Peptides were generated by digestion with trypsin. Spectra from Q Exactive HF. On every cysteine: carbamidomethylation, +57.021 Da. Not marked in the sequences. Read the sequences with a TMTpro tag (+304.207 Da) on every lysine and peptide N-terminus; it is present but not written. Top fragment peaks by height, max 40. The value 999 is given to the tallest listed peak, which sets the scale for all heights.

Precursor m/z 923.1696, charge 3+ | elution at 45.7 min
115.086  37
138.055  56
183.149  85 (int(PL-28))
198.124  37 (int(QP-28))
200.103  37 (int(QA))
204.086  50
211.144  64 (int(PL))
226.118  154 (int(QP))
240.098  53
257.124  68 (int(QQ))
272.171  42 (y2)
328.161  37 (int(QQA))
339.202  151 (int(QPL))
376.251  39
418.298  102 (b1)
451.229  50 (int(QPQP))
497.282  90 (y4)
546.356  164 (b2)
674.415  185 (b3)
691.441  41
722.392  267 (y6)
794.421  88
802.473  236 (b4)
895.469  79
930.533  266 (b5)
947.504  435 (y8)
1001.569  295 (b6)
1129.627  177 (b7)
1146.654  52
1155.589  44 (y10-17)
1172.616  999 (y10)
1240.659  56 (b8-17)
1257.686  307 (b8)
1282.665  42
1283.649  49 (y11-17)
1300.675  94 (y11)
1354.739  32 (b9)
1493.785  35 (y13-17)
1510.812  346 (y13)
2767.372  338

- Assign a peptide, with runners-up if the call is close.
  LQQQQAQQPLQPQPQPQPQPR
Reliability: near certain

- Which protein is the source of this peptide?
  Integrator complex subunit 7 (Ints7, A0ABK0LTG8), residues 949 to 969.

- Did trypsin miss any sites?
  Zero.

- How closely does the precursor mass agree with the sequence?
  Calculation gives m/z 923.1689, hence an error of +0.7 ppm.

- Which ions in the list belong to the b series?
  b1, b2, b3, b4, b5, b6, b7, b8 and b9.